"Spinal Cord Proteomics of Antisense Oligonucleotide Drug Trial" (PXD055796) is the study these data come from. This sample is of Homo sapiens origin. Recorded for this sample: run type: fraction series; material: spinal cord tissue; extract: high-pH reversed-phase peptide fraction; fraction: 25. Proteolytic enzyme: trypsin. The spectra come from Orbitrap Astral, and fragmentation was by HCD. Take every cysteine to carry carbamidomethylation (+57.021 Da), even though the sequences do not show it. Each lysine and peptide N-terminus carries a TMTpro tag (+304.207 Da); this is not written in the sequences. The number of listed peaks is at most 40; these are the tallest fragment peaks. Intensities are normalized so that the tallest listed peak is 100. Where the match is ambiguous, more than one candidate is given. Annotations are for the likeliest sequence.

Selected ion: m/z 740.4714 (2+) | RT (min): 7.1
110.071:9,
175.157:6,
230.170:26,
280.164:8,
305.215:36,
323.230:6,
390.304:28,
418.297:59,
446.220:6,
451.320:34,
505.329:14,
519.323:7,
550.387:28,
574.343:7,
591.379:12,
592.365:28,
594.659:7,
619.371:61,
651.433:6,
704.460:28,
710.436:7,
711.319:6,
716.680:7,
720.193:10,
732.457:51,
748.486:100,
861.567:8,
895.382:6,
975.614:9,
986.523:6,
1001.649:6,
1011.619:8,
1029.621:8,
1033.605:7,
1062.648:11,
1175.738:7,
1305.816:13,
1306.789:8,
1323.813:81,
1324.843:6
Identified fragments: [(305.215, "cleaved tag"), (390.304, "a1"), (418.297, "b1"), (451.320, "y1"), (505.329, "b2"), (550.387, "y2"), (591.379, "a3"), (619.371, "b3"), (651.433, "y3"), (704.460, "a4"), (732.457, "b4"), (748.486, "y4"), (861.567, "y5"), (975.614, "y6"), (1011.619, "b7-H2O"), (1029.621, "b7"), (1062.648, "y7")]
Best hit: ISNLPTVK
Est. probability: 0.99
Could also be: none close
Modified residues: only the fixed ones
Theoretical neutral mass: 1478.9318 Da
Cleavages seen: 7 of 7
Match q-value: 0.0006
Precursor neutral mass: 1478.928 Da
Residues whose order the peaks leave open: none